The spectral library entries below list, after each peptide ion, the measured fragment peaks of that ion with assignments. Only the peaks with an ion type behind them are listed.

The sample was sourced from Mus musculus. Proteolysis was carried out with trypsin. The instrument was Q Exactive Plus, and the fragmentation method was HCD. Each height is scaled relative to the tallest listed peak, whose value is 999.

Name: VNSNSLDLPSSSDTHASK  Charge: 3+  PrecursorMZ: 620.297
129.1020 209 y(1)-H2O
130.0858 52 y(1)-NH3
147.1123 102 y(1)
157.0967 61 internal PS-CO
173.1280 71 internal SL-CO
185.0918 87 internal PS
197.0906 106 b(2)-NH3
201.1223 146 internal SL
202.0817 176 internal NS
214.1180 205 b(2)
229.1178 86 internal LD
234.1441 136 y(2)
271.1033 72 internal SNS-H2O
289.1135 56 internal SNS
305.1803 59 y(3)
316.1507 143 internal SLD
430.1921 72 internal NSLD
442.2387 84 y(4)
508.7343 396 y(10)++
543.2878 196 y(5)
658.3134 50 y(6)
712.3323 141 b(7)-H2O
730.3317 95 b(7)
745.3469 131 y(7)
804.3655 81 b(16)-H2O++
832.3801 249 y(8)
919.4095 349 y(9)
998.4534 131 y(10)-H2O
1016.4628 999 y(10)
1129.5402 101 y(11)
1244.5682 124 y(12)
Conf.: confident